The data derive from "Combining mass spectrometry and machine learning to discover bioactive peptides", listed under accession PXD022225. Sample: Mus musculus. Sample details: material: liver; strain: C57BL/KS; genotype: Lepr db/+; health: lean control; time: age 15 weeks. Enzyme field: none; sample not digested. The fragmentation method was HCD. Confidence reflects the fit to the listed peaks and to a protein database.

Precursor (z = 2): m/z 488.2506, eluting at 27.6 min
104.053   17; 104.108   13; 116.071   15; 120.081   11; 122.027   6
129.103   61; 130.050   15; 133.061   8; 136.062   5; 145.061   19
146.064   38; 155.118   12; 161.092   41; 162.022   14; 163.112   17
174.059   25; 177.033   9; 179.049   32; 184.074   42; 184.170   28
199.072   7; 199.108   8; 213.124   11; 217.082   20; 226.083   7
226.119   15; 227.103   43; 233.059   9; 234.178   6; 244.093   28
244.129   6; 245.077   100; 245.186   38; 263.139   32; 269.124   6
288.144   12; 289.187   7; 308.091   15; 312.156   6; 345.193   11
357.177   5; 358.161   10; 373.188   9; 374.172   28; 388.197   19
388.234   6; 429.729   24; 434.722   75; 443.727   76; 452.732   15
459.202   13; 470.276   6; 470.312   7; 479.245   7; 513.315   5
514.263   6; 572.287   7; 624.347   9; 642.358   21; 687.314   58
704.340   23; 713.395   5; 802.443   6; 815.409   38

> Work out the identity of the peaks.
y2 161.092
y3 289.187
y7 802.443
b1 174.059
b3 459.202
b4 572.287
b5 687.314
b6 815.409
b7 2+ 443.727
b7-H2O 2+ 434.722
a1 146.064
prec-H2O 2+ 479.245
int RLDK 513.315
int ERLD 514.263
Imm-M 104.053

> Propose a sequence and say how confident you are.
(+42.01)-MERLDKAA
Match probability: 0.99